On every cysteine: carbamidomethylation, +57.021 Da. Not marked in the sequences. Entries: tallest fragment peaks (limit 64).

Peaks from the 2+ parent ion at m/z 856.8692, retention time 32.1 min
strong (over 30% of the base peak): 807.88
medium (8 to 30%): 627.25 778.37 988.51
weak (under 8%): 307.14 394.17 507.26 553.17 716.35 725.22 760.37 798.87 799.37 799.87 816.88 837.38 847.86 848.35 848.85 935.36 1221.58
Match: NS(+79.97)RDGDPLPSSLSCK
Confidence: firm, 99%
Modified residues: phosphorylation on S2 | Precursor error: +0.1 ppm | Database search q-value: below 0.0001 | Protein: Diphosphomevalonate decarboxylase (MVD, P53602) | Protein's organism: Homo sapiens | Precursor neutral mass: 1711.724 Da
Fragment assignments: y2 at 307.14; y3 at 394.17; y4 at 507.26; y7 at 778.37; y9 at 988.51; y13++ at 716.35; b4 at 553.17; b6 at 725.22; b8 at 935.36; y7-H2O at 760.37; b6-H3PO4 at 627.25; b8-H3PO4 at 837.38; b12-H3PO4 at 1221.58; precursor-H3PO4++ at 807.88; precursor-H2O++ at 847.86; precursor-NH3++ at 848.35; precursor-NH3++ 13C at 848.85

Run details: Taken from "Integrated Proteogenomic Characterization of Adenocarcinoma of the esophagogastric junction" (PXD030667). Species of origin: Homo sapiens. The digest was prepared with trypsin. Instrument used: autoflex.